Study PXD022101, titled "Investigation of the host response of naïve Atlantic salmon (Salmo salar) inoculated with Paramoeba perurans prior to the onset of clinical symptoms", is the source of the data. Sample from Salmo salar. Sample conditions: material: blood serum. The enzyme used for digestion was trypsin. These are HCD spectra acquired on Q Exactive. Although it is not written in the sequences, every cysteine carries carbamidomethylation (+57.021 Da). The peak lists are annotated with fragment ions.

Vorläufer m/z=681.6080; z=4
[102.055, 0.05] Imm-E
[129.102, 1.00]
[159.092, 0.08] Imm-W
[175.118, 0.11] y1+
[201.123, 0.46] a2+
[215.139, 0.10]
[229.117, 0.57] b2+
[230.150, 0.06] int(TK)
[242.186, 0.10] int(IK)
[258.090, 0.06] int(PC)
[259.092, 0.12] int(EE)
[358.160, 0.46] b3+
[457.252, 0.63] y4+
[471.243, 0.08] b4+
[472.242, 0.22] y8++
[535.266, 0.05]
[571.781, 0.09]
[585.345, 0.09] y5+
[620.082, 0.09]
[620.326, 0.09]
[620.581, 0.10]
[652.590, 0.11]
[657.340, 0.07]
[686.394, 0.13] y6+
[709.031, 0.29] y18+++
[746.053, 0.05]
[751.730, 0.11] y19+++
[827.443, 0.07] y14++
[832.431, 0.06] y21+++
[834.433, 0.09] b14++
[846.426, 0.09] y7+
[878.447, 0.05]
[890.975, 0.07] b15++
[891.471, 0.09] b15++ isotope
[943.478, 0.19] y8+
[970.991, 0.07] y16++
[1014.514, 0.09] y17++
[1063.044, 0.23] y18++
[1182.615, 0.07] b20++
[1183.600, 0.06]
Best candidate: VEEIKPSWTARPICLPCTKPANR [99%]
Molecular formula: C119H195N35O34S2 | Calculated monoisotopic mass: 2722.4047 Da | Share of listed intensity explained: 72% | Bonds covered: 15 of 22 | Protein match: C3/C5 convertase (si:ch1073-280e3.1, A0A1S3NRD5) | Residues: 622-644 | Protein's organism: Salmo salar | Stretches of unproven order: V1-E2, W8-T9, A10-C14, A21-N22